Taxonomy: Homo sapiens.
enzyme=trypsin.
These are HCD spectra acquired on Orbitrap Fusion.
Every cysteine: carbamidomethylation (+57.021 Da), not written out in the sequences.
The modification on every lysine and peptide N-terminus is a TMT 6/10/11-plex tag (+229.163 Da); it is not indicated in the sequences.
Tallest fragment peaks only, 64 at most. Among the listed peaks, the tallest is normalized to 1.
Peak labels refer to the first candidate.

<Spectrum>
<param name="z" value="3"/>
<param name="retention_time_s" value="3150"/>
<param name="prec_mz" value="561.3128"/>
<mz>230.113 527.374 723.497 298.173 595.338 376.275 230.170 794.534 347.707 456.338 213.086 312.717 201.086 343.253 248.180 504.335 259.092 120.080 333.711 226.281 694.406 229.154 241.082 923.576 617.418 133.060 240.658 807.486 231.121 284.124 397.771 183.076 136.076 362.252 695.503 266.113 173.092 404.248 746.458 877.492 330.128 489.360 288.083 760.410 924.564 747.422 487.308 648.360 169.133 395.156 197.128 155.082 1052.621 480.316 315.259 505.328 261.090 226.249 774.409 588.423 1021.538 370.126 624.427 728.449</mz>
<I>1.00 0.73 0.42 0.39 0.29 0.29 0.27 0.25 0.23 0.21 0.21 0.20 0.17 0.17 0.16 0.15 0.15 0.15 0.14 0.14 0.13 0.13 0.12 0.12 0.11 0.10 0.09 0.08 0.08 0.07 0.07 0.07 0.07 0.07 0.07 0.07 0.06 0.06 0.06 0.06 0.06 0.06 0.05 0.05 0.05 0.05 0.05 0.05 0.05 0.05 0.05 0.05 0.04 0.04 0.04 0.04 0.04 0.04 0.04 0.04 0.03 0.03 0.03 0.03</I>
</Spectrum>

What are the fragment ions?
y1 = 133.060 | y2 = 230.113 | b1 = 343.253 | b2 = 456.338 | b3 = 527.374 | b4 = 624.427 | b5 = 723.497 | b6 = 794.534 | b7 = 923.576 | b8 = 1052.621 | y2-NH3 = 213.086 | a1 = 315.259 | a5 = 695.503 | internal TVP = 298.173 | internal AEE = 330.128 | intact tag = 230.170

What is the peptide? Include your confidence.
1. LIAPVAEEEATVPN (confidence 0.99)

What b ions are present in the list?
b1, b2, b3, b4, b5, b6, b7 and b8.